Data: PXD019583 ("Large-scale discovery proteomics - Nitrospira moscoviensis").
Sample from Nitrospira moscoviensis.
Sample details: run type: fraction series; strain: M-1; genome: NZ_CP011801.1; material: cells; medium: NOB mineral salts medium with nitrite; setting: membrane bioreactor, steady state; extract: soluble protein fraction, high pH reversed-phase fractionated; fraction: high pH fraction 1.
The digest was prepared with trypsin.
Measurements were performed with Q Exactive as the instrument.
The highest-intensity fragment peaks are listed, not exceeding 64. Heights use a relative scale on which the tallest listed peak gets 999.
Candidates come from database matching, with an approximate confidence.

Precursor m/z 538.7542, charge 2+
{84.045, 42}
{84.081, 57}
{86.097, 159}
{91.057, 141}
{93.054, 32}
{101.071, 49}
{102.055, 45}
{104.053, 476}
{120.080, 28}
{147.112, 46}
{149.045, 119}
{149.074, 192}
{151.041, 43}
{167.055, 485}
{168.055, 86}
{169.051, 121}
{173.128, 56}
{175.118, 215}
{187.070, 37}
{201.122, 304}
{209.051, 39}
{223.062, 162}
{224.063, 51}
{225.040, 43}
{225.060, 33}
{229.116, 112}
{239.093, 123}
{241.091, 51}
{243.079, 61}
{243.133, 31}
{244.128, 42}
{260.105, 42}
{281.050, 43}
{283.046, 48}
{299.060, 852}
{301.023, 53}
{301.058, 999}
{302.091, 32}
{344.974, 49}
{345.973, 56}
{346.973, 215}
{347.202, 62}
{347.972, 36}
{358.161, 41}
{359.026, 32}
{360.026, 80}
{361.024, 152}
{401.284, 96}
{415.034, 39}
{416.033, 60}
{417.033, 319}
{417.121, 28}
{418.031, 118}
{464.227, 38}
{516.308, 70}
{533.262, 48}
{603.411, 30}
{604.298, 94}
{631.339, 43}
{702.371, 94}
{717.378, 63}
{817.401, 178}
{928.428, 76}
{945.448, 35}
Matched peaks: y1 +R (175.118) | y3 +IL (401.284) | y4 +D (516.308) | y5 +D (631.339) | y6 +A (702.371) | y7 +D (817.401) | y8 +Q (945.448) | b2 +MQ (260.105) | y8-NH3 (928.428) | y8-H2O²⁺ (464.227) | b2-NH3 (243.079) | internal DADD (417.121) | Imm-Q-NH3 (84.045) | Imm-L/I (86.097) | Imm-Q (101.071) | Imm-M (104.053)
Putative peptide: MQDADDILR (confidence 99%)
PTMs: none
Formula: C43H73N13O17S
Theoretical neutral mass: 1075.4968 Da
Error: -2.7 ppm
Taxon: Nitrospira moscoviensis
Residues whose order the peaks leave open: none